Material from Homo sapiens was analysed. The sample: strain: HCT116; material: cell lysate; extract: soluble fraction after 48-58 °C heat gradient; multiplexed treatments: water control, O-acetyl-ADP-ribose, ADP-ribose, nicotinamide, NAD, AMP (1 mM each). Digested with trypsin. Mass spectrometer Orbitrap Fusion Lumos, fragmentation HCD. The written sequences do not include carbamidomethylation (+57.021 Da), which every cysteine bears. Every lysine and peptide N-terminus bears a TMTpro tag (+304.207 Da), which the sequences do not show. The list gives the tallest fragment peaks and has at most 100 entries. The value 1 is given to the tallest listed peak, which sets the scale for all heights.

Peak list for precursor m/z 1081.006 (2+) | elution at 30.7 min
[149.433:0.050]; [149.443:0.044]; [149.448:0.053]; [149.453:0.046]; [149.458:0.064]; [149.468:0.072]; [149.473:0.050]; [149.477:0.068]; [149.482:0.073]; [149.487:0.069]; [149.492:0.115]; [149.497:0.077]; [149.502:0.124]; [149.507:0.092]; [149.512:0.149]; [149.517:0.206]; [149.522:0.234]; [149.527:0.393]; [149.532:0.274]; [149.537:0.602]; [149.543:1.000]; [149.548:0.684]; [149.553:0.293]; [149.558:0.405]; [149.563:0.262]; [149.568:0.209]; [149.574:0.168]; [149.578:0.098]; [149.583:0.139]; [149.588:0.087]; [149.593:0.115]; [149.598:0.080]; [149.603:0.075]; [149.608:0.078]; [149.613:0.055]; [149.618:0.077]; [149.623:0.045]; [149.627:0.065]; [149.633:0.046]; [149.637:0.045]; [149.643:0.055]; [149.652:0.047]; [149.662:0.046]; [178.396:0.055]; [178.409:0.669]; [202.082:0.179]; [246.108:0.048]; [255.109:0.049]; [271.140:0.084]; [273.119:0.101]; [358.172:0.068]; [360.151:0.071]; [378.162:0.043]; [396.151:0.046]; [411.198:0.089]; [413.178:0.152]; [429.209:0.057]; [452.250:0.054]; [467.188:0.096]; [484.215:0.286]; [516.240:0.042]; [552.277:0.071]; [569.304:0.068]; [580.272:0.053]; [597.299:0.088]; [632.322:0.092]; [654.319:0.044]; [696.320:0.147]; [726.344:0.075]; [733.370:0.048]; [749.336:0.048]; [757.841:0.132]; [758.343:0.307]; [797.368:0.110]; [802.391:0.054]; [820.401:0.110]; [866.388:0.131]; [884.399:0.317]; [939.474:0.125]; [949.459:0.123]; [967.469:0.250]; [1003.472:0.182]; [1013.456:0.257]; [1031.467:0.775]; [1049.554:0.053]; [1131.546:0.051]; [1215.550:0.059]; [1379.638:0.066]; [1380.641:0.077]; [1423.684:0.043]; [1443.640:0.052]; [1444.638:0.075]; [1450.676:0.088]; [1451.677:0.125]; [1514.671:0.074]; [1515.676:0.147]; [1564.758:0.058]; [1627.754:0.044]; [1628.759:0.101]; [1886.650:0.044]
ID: M[Oxidation]EDTSFPSGGNAIGVNSAS, probability 99%
Mods: oxidation on M1
Elemental formula: C83[13C]7H142N22[15N]2O35S
Share of listed intensity explained: 24%
Neutral mass: 2159.997 Da
Order not shown by the fragments: E2-D3, P7-S8, G9-N11, G14-V15, N16-S19
Labelled peaks:
y3-18	246.108
y4-18	360.151
y4	378.162
b1	452.250
y6-18	516.240
b3-64	632.322
b3	696.320
b4-64	733.370
b4	797.368
b5-64	820.401
b5-18	866.388
b5	884.399
b6-64	967.469
a6	1003.472
b6-18	1013.456
b6	1031.467
b8	1215.550
b11-64	1379.638
b11-64+i	1380.641
b11	1443.640
b11+i	1444.638
b12-64	1450.676
b12-64+i	1451.677
b12	1514.671
b13	1627.754